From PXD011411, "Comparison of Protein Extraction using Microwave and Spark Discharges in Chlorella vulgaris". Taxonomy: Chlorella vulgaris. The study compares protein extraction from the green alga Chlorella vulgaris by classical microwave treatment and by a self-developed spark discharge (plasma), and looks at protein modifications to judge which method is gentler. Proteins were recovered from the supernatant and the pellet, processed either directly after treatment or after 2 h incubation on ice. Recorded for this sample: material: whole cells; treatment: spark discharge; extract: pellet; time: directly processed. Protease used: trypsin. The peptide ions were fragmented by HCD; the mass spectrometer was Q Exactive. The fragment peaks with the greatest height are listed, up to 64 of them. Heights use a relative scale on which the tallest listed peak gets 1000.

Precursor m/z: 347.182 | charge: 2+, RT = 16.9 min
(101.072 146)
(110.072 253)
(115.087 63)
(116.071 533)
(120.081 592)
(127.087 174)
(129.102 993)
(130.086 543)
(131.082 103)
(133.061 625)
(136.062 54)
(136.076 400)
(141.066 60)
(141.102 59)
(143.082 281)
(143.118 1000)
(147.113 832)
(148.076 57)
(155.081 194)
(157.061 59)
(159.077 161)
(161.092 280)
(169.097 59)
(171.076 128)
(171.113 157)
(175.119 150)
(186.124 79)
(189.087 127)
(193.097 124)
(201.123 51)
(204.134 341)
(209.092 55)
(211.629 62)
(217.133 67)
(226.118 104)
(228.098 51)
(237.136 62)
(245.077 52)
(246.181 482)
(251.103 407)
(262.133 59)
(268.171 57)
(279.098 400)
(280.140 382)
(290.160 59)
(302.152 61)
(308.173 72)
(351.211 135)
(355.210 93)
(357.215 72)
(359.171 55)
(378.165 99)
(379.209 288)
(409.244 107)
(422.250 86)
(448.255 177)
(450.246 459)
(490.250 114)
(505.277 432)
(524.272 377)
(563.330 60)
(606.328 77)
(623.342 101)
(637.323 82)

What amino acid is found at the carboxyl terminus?
The residue is lysine (K).

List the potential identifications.
STGPFGK
How sure: 95%

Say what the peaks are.
147.113 = y1 +K; 204.134 = y2 +G; 448.255 = y4 +PF; 505.277 = y5 +G; 606.328 = y6 +T; 189.087 = b2 +ST; 129.102 = y1-18; 130.086 = y1-17; 186.124 = y2-18; 171.076 = b2-18; 228.098 = b3-18; 161.092 = a2; 302.152 = int. GPF; 359.171 = int. GPFG; 120.081 = imm F

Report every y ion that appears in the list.
y1, y2, y4, y5 and y6.

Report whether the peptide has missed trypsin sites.
Count: 0.